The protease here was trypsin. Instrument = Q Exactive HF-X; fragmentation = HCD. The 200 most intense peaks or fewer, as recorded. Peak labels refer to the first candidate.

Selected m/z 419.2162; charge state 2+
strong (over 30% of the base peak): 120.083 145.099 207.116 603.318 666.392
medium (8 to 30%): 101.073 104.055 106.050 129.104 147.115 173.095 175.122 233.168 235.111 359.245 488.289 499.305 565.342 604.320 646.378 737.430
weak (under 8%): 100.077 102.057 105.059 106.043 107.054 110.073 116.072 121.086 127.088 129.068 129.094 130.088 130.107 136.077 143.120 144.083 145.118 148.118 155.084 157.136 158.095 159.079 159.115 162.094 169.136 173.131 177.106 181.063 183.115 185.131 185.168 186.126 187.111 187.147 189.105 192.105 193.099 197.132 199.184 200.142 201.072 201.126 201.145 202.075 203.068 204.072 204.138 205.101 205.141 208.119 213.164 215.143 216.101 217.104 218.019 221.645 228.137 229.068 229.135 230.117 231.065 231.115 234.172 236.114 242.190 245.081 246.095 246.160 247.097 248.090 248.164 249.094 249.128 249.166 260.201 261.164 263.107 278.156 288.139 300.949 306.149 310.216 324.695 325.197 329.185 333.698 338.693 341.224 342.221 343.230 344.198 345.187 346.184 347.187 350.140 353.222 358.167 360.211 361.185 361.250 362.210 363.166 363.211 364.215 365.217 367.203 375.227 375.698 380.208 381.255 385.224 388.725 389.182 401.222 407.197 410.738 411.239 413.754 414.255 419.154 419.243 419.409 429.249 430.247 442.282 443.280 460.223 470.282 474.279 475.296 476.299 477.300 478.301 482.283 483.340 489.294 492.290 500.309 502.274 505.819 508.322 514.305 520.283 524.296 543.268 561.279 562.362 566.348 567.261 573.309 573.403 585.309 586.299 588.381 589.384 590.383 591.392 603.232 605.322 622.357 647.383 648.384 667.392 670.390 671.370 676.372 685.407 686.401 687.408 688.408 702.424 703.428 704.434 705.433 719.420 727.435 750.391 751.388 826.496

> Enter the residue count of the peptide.
Number of residues: 7.

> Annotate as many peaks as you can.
{"207.116": "a2+", "603.318": "y5+", "120.083": "F immonium", "488.289": "y4+", "604.320": "y5+ isotope", "359.245": "y3+", "175.122": "y1+", "235.111": "b2+", "208.119": "a2+ isotope", "246.160": "y2+", "229.135": "y2-NH3+", "470.282": "y4-H2O+", "350.140": "b3+", "750.391": "y6+", "489.294": "y4+ isotope", "342.221": "y3-NH3+", "158.095": "y1-NH3+", "358.167": "DEL internal", "585.309": "y5-H2O+", "751.388": "y6+ isotope", "121.086": "F immonium isotope", "605.322": "y5+ 2nd isotope", "102.057": "E immonium", "375.698": "y6++", "236.114": "b2+ isotope"}

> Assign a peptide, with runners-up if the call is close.
SFDELAR (prob. 0.99)
Probably mixed in: TATGFTIK (2+, m/z 419.74): y1+ 147.115, b2+ 173.095, y2+ 260.201, y3+ 361.250, y4+ 508.322, y5+ 565.342, y6+ 666.392, y7+ 737.430